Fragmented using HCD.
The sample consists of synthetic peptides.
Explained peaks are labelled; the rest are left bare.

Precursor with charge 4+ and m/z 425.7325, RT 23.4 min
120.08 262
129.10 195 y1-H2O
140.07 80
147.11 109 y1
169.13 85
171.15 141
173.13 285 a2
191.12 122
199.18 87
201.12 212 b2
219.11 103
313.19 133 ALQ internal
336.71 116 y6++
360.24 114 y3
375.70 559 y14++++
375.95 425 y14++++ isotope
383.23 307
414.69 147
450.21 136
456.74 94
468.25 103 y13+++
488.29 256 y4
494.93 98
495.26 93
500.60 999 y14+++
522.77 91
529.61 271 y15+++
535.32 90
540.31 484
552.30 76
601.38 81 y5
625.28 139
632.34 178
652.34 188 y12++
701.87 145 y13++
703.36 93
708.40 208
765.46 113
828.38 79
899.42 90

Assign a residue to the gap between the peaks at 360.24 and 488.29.
The gap amounts to 128.05; the matching residue is glutamine (Q) at residue mass 128.06.

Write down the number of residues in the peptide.
16 residues in total.

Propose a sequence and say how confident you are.
LSPVSRDASDALQGRK
Probability: 0.99
Close rivals: none close